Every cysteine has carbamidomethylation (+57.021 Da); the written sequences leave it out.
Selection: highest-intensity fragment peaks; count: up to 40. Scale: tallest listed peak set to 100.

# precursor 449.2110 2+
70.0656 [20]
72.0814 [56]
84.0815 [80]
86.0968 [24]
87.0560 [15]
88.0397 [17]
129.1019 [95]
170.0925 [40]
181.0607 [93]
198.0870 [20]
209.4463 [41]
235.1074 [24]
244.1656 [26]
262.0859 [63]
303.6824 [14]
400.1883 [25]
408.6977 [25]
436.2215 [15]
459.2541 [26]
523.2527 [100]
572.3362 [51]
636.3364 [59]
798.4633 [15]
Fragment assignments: 436.2215 = y4, 523.2527 = y5, 636.3364 = y6, 262.0859 = b2, 129.1019 = y1-H2O, 459.2541 = y5-CH4SO, 572.3362 = y6-CH4SO, 198.0870 = b2-CH4SO, 87.0560 = a1, 84.0815 = immonium K-NH3, 86.0968 = immonium L/I
Proposed peptide: NM[+15.9949]LSAM[+15.9949]AK
Confidence: highly likely
Modified residues: oxidation on M2 and oxidation on M6; Elemental formula: C35H64N10O13S2; Calculated monoisotopic mass: 896.4096 Da; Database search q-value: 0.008

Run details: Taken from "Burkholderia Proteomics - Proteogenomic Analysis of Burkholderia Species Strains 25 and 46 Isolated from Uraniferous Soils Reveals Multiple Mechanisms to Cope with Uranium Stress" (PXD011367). Source organism: Burkholderia sp. H5.7(2011). Sample conditions: strain: SRS-46; genome: SAMN08567954; material: cells; treatment: untreated (no uranium); dose: 0 µM uranium; time: 1 day; medium: 4 M medium with 0.04% yeast extract. Protein cleavage by trypsin. Measurements were performed with Q Exactive as the instrument.